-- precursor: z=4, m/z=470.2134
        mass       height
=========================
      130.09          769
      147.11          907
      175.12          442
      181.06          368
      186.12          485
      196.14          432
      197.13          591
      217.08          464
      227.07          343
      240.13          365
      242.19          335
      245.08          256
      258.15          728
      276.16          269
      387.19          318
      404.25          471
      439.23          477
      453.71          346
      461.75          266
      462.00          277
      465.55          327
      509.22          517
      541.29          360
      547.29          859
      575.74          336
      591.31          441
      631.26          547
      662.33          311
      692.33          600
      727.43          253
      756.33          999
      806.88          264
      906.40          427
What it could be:
  LKDQDQDEDEEEKEK [99%]
Mods: none
Elemental formula: C75H120N20O36
Monoisotopic mass: 1876.8174 Da
Matched intensity: 41%
Cleavages seen: 7 of 14
Protein: General transcription factor IIF subunit 1 (Gtf2f1, Q3THK3)
Protein positions: 182-196
Residues whose order the peaks leave open: L1-K2, D3-Q6, D7-E8, D9-E10
What each peak is: y1-NH3 130.09; y1 147.11; b2 242.19; y2-H2O 258.15; y2 276.16; y6-H2O++ 387.19; y3 404.25; y7++ 453.71; y8-H2O++ 509.22; y9++ 575.74; y10-NH3++ 631.26; y5 662.33; y7 906.40

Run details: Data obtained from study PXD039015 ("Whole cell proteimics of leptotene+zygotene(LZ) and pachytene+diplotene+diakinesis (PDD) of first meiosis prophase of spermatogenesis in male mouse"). Sample from Mus musculus. Digestion: trypsin. MS instrument: Q Exactive Plus | fragmentation: HCD.